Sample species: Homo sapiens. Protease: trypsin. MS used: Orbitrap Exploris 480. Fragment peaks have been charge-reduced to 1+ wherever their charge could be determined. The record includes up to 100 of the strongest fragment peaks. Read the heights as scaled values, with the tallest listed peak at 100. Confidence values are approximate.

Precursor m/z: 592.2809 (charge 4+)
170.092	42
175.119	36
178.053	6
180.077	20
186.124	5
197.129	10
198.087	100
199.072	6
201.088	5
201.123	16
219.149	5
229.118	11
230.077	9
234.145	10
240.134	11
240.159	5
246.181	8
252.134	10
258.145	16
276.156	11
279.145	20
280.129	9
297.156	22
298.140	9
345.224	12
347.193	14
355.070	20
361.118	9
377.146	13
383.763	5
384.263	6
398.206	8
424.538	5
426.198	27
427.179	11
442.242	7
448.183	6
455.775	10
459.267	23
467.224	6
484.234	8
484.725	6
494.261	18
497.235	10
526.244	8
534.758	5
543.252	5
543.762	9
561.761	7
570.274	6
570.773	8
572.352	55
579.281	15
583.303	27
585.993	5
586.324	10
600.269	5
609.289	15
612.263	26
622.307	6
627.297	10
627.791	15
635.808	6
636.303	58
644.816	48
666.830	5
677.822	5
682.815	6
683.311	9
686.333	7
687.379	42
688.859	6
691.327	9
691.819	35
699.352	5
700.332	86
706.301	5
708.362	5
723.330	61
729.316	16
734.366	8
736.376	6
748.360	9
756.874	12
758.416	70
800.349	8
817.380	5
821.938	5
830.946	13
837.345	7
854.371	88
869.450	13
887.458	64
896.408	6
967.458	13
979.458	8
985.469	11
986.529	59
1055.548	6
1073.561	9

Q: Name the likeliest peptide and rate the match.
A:
  ERQEGEAK(cam)TANQLMNDFAEK | 0.90

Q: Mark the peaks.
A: y2-H2O at 258.145; y2 at 276.156; y3 at 347.193; internal MND at 361.118; internal NDF at 377.146; b11+++ at 424.538; internal NDFA at 448.183; b12+++ at 467.224; y8++ at 484.234; b8-NH3++ at 484.725; y4 at 494.261; b9-H2O++ at 534.758; b4 at 543.252; b9++ at 543.762; b10-H2O++ at 570.274; b10-NH3++ at 570.773; b10++ at 579.281; b5 at 600.269; y5 at 609.289; b11-H2O++ at 627.297; b11-NH3++ at 627.791; b11++ at 636.303; y12-NH3++ at 682.815; y12-NH3++ isotope at 683.311; y12++ at 691.327; b12-NH3++ at 691.819; b12++ at 700.332; y6-NH3 at 706.301; y6 at 723.330; b6 at 729.316; b13-NH3++ at 748.360; b13++ at 756.874; b7 at 800.349; y7-NH3 at 837.345; y7 at 854.371; y8 at 967.458; b8 at 985.469

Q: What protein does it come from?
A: DNA repair protein RAD50 (RAD50, Q92878), residues 402 to 421.

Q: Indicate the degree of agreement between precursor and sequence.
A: Referenced to the computed m/z of 592.2815, the error is -1.0 ppm.

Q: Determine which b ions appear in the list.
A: b4, b5, b6, b7, b8, b9, b10, b11, b12 and b13.

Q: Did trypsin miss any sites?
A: The count is 1, after R2.